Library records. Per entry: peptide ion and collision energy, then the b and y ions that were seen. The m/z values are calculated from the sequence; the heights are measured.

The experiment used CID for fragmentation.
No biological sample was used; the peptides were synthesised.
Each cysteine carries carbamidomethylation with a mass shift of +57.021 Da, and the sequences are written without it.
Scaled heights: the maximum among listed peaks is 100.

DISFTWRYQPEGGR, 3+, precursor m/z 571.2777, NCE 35
#1 175.119|2.4 = y1
#2 229.118|14.5 = b2
#3 258.132|4.8 = y5²⁺
#4 289.162|2.4 = y3
#5 316.150|4.8 = b3
#6 403.693|1.2 = y7²⁺
#7 418.204|2.4 = y4
#8 453.727|3.6 = b7²⁺
#9 463.219|2.4 = b4
#10 481.744|9.6 = y8²⁺
#11 515.257|33.7 = y5
#12 535.259|9.6 = b8²⁺
#13 599.288|18.1 = b9²⁺
#14 625.307|24.1 = y10²⁺
#15 643.316|4.8 = y6
#16 647.814|2.4 = b10²⁺
#17 698.841|32.5 = y11²⁺
#18 712.336|3.6 = b11²⁺
#19 740.846|2.4 = b12²⁺
#20 742.357|100.0 = y12²⁺
#21 750.346|3.6 = b6
#22 769.357|2.4 = b13²⁺
#23 798.900|1.2 = y13²⁺
#24 806.379|6.0 = y7
#25 906.447|2.4 = b7
#26 1197.569|2.4 = b9

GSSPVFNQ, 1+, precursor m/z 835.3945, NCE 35
#1 261.119|2.0 = y2
#2 408.188|22.0 = y3
#3 428.214|2.0 = b5
#4 575.282|21.0 = b6
#5 604.309|100.0 = y5
#6 689.325|26.0 = b7
#7 691.341|24.0 = y6

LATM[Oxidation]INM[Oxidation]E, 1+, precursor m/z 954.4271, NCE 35
#1 295.096|2.0 = y2
#2 409.139|16.0 = y3
#3 433.212|12.0 = b4
#4 522.223|26.0 = y4
#5 546.296|39.0 = b5
#6 660.339|29.0 = b6
#7 669.258|28.0 = y5
#8 770.306|100.0 = y6
#9 807.374|53.0 = b7
#10 841.343|8.0 = y7

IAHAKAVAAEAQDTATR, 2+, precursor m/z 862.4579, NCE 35
#1 276.167|1.0 = y2
#2 322.187|17.0 = b3
#3 347.204|2.0 = y3
#4 393.224|17.0 = b4
#5 448.251|21.0 = y4
#6 521.319|14.0 = b5
#7 563.278|9.0 = y5
#8 592.357|20.0 = b6
#9 666.349|4.0 = y13²⁺
#10 691.337|52.0 = y6
#11 701.868|5.0 = y14²⁺
#12 762.374|61.0 = y7
#13 770.397|54.0 = y15²⁺
#14 805.916|8.0 = y16²⁺
#15 833.499|19.0 = b9
#16 891.417|28.0 = y8
#17 962.454|67.0 = y9
#18 1033.491|100.0 = y10
#19 1132.559|60.0 = y11
#20 1161.637|7.0 = b12
#21 1203.596|79.0 = y12
#22 1276.664|16.0 = b13
#23 1331.691|29.0 = y13
#24 1377.712|2.0 = b14
#25 1402.729|14.0 = y14
#26 1448.749|2.0 = b15
#27 1549.797|2.0 = b16

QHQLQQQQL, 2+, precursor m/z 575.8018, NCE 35
#1 254.137|2.0 = b4²⁺
#2 260.160|14.0 = y2
#3 266.125|2.0 = b2
#4 388.219|5.0 = y3
#5 394.183|2.0 = b3
#6 446.225|16.0 = b7²⁺
#7 507.267|10.0 = b4
#8 510.254|100.0 = b8²⁺
#9 511.773|11.0 = y8²⁺
#10 516.278|14.0 = y4
#11 635.326|20.0 = b5
#12 644.336|9.0 = y5
#13 757.420|2.0 = y6
#14 763.385|14.0 = b6
#15 885.479|6.0 = y7
#16 891.443|21.0 = b7

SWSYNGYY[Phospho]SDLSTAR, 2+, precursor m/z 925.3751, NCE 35
#1 274.119|9.0 = b2
#2 347.204|12.0 = y3
#3 361.151|7.0 = b3
#4 434.236|47.0 = y4
#5 496.708|4.0 = y8²⁺
#6 524.214|4.0 = b4
#7 547.320|23.0 = y5
#8 578.240|3.0 = y9²⁺
#9 638.257|9.0 = b5
#10 662.347|17.0 = y6
#11 663.772|5.0 = y11²⁺
#12 695.278|3.0 = b6
#13 745.303|60.0 = y12²⁺
#14 749.379|54.0 = y7
#15 788.819|100.0 = y13²⁺
#16 858.342|8.0 = b7
#17 881.859|12.0 = y14²⁺
#18 992.408|79.0 = y8
#19 1101.371|3.0 = b8
#20 1155.472|41.0 = y9
#21 1188.403|2.0 = b9
#22 1212.493|90.0 = y10
#23 1303.430|7.0 = b10
#24 1326.536|38.0 = y11
#25 1416.514|9.0 = b11
#26 1489.599|11.0 = y12
#27 1503.546|2.0 = b12
#28 1576.632|12.0 = y13
#29 1604.594|7.0 = b13
#30 1675.631|4.0 = b14